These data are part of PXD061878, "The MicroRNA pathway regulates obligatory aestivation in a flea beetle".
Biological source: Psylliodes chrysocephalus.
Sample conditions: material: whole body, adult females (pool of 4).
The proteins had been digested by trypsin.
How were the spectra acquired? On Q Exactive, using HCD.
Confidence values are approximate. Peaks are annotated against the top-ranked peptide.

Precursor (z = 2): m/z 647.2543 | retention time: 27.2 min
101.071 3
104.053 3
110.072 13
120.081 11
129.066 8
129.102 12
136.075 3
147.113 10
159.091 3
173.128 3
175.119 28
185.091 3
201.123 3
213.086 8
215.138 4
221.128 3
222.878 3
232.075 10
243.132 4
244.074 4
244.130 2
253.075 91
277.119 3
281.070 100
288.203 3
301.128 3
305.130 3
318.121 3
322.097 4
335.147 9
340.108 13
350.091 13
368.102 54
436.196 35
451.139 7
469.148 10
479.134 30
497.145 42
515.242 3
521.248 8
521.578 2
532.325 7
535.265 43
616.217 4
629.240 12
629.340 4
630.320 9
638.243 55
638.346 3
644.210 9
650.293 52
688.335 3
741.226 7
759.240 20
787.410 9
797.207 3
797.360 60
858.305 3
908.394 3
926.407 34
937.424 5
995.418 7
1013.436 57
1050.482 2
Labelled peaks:
110.072	imm. H
120.081	imm. F
173.128	VT-CO internal
175.119	y1
201.123	VT internal
253.075	a2
277.119	EF internal
281.070	b2
318.121	y2-NH3
335.147	y2
340.108	a3
350.091	b3-H2O
368.102	b3
436.196	y3
469.148	a4
479.134	b4-H2O
497.145	b4
535.265	y4
616.217	a5
638.243	prec-H2O++
644.210	b5
650.293	y5
741.226	b6-H2O
759.240	b6
797.360	y6
858.305	b7
908.394	y7-H2O
926.407	y7
995.418	y8-H2O
1013.436	y8
Best match: C[Pyro-carbamidomethyl]HSEFDVTC[Carbamidomethyl]R (75%); alternatively anything else (25%)
Observed mass: 1292.494 Da